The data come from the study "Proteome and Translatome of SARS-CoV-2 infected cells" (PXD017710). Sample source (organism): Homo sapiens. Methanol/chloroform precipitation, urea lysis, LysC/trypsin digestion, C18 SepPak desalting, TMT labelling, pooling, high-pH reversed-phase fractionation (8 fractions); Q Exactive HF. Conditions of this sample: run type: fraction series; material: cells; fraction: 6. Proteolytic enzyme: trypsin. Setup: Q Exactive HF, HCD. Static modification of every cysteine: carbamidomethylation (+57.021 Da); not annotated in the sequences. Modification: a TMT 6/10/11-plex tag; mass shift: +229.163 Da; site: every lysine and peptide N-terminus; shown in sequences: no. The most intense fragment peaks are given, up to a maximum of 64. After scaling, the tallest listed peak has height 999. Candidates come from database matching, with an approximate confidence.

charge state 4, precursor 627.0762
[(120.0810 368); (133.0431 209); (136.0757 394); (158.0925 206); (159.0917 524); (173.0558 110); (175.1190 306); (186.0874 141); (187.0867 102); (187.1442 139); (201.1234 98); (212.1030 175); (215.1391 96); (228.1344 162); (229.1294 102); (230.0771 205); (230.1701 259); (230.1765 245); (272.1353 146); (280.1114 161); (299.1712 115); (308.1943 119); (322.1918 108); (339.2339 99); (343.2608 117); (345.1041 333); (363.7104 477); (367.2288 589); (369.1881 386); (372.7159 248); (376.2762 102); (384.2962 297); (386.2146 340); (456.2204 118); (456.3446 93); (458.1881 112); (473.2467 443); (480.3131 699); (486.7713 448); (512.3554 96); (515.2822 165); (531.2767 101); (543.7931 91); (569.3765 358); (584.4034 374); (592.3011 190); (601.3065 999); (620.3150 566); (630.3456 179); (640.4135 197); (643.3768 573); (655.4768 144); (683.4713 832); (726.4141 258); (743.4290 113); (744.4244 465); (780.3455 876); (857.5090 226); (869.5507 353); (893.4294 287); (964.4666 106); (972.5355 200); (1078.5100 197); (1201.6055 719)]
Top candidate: HLYTLDGGDIINALCFSPNR
Conf.: confident
Alternatives: n/a
Chemical formula: C108[13C]4H174N29[15N]O33S
Share of listed intensity explained: 73%
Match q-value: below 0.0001
Protein match: Small ribosomal subunit protein RACK1 (RACK1, P63244)
Position in protein: 226-245
Taxon: Homo sapiens
Order taken from the database: P18-N19
Matched peaks: 601.3065 b9^2+, 780.3455 y6, 1201.6055 b9, 480.3131 b2, 367.2288 b1, 643.3768 b3, 620.3150 y5, 363.7104 b4-H2O^2+, 744.4244 b4, 486.7713 b6^2+, 473.2467 y4, 136.0757 imm. Y, 369.1881 y3-NH3, 120.0810 imm. F, 386.2146 y3, 345.1041 internal DGGD, 175.1190 y1, 893.4294 y7, 230.1701 whole tag, 726.4141 b4-H2O, 372.7159 b4^2+, 857.5090 b5, 133.0431 imm. C(cam), 158.0925 y1-NH3, 230.0771 internal DGG, 972.5355 b6, 1078.5100 y9, 592.3011 b9-H2O^2+, 212.1030 internal PN, 515.2822 b7^2+, 228.1344 internal IN, 272.1353 y2-NH3, 186.0874 internal NA, 187.1442 internal TL-CO, 456.2204 y4-NH3, 299.1712 internal INA, 173.0558 internal DG, 322.1918 b3^2+, 964.4666 y8, 339.2339 a1, 215.1391 internal TL, 543.7931 b8^2+